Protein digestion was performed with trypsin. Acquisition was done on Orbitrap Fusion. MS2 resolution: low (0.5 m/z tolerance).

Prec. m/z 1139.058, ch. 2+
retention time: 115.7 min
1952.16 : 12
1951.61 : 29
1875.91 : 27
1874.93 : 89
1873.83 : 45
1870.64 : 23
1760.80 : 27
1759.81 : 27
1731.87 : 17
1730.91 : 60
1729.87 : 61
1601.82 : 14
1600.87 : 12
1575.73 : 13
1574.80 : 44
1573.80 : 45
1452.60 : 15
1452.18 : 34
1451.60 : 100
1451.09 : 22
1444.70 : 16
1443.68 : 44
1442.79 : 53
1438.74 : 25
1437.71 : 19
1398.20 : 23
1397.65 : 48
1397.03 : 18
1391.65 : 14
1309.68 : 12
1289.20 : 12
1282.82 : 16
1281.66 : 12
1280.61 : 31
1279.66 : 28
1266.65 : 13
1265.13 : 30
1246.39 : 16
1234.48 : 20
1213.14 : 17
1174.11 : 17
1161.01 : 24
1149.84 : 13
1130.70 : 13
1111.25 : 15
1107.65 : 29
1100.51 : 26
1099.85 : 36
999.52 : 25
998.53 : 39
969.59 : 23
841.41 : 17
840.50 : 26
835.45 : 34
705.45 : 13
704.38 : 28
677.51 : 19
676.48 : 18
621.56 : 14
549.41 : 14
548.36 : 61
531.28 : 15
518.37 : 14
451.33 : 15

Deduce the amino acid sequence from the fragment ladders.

Neutral mass 2276.101 Da (precursor m/z 1139.058, 2+).

The y ions, taken from the C-terminus, build up from water plus a proton (19.018):
y 451.33: +432.31 = a gap consistent with K(+304.21)
y 548.36: +97.03 = P
y 677.51: +129.15 = E
y 840.50: +162.99 = Y
y 969.59: +129.09 = E
y 1279.66: +310.07 = a gap, perhaps F + Y, or M(+15.99) + Y
y 1442.79: +163.13 = Y
y 1573.80: +131.01 = M
y 1759.81: +186.01 = W
y 1873.83: +114.02 = N
MH+ - last y ion: 403.28 = V with the terminal +304.21

Stepping through the b ions from the N-terminus, beginning from a proton (1.007):
b2 518.37: +517.36 = a gap, perhaps G + R, or N + V, after taking off the terminal +304.21
b3 704.38: +186.01 = W
b4 835.45: +131.07 = M
b5 998.53: +163.08 = Y
b 1437.71: +439.18 = residues left unassigned
b 1600.87: +163.16 = Y
b 1729.87: +129.00 = E

Putting the steps together: (tmtpro)-VNWMY(310.07 Da)EYEP(432.31 Da). This is not a full sequence.

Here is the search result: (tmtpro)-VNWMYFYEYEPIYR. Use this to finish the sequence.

310.07: FY, 310.132 by calculation
432.31: IYR, 432.249 by calculation
Its calculated mass is 2276.094 Da, and the precursor gives 2276.101.

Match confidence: almost certain
Ions assigned: 548.36 -> y4, 1729.87 -> b10, 1730.91 -> b10 13C, 1442.79 -> y10, 1873.83 -> y13, 1573.80 -> y11, 1574.80 -> y11 13C, 1443.68 -> y10 13C, 998.53 -> b5, 835.45 -> b4, 704.38 -> b3, 1279.66 -> y9, 1759.81 -> y12, 1760.80 -> y12 13C, 840.50 -> y6, 999.52 -> b5 13C, 969.59 -> y7, 677.51 -> y5, 1437.71 -> b8, 676.48 -> a3, 841.41 -> y6 13C, 531.28 -> y4-NH3, 451.33 -> y3, 1601.82 -> b9 13C, 549.41 -> y4 13C, 518.37 -> b2, 705.45 -> b3 13C, 1600.87 -> b9